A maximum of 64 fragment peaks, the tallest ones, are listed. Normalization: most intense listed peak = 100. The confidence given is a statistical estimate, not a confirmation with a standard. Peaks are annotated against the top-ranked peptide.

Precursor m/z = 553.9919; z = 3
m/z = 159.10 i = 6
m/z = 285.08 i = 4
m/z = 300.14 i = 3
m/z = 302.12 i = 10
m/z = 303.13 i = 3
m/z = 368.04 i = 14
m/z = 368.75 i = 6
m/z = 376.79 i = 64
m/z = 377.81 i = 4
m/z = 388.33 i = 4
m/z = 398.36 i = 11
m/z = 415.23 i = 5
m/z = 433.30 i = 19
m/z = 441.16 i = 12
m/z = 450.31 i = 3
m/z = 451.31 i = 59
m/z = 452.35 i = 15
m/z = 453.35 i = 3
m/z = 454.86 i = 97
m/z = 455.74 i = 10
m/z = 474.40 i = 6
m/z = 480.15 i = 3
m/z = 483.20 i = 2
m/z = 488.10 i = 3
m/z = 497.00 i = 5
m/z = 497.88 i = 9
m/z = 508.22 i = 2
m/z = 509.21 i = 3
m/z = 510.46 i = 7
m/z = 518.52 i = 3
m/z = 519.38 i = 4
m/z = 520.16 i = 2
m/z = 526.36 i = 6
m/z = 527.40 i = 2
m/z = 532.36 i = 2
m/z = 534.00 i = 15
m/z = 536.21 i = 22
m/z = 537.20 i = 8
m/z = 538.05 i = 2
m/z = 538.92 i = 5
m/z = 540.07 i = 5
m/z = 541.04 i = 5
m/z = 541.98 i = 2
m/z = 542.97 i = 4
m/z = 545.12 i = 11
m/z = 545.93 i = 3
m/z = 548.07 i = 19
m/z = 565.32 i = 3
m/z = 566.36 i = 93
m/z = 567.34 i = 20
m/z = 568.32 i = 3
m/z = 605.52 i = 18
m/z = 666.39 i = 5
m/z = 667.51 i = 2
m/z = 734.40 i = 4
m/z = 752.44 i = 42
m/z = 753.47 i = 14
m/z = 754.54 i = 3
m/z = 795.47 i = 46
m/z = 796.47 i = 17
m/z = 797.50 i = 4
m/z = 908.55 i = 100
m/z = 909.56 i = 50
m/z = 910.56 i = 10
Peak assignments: imm W at 159.10 | y3(2+) at 376.79 | b4(2+) at 398.36 | y4(2+) or y1-18 at 433.30 | y1 at 451.31 | b5(2+) at 454.86 | y5(2+) at 497.88 | y2 at 566.36 | y2+i at 567.34 | b7(2+) at 605.52 | b3 at 666.39 | b3+i at 667.51 | y3-18 at 734.40 | y3 at 752.44 | y3+i at 753.47 | b4 at 795.47 | b4+i at 796.47 | b5 at 908.55 | b5+i at 909.56
Best match: (tmtpro)-FTLEIWDK(tmtpro) (0.99)
PTMs: a TMTpro tag on the N-terminus and a TMTpro tag on K8 | Chemical formula: C67[13C]14H124N12[15N]4O20 | Calculated mass: 1658.9529 Da | Intensity explained: 71% | Cleavages seen: 5 of 7 | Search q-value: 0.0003 | Protein's organism: Homo sapiens | Measured neutral mass: 1658.954 Da | Residues the ladder does not order: F1-L3

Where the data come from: The specimen is from Homo sapiens. Sample details: material: retina (macular punch inferior to fovea); mixed in multiplex: post-mortem interval 12 h and 18 h, 7 donors; fraction: high pH fraction 32% acetonitrile. The peptides come from proteins digested with trypsin. The instrument in this experiment was Orbitrap Eclipse; ions were fragmented by CID. The fragment scans are low resolution (about ±0.5 m/z).